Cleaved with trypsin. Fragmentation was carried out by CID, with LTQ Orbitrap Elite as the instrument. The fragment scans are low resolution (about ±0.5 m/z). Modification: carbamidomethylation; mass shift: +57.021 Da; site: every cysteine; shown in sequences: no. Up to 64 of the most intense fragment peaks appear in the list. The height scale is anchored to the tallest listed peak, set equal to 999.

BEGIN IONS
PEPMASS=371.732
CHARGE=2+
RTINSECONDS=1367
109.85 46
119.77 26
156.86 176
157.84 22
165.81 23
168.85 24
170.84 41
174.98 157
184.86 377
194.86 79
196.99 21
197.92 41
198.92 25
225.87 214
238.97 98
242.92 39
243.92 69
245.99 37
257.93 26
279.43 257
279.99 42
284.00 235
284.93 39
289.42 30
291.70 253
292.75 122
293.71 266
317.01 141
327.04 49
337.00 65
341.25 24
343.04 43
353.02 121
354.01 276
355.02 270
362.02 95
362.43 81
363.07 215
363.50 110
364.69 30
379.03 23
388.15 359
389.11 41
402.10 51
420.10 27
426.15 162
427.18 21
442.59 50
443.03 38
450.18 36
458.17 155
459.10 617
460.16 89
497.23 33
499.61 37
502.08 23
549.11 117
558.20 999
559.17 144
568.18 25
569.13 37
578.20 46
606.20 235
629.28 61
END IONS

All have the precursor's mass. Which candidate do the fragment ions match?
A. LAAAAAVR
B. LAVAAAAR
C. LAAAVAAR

B, which is LAVAAAAR. Count the b and y ions that match: 8 for A, 15 for B and 12 for C.

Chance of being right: 95%
Identified fragments: y_1 at 174.98, y_2 at 245.99, y_3 at 317.01, y_4 at 388.15, y_5 at 459.10, y_6 at 558.20, y_6 2+ at 279.43, y_7 at 629.28, b_2 at 184.86, b_3 at 284.00, b_5 at 426.15, b_6 at 497.23, b_7 at 568.18, b_4-H2O at 337.00, y_1-H2O or a_2 at 156.86, precursor-H2O 2+ at 362.43, y_4 13C at 389.11, b_5 13C at 427.18, y_5 13C at 460.16, y_6 13C at 559.17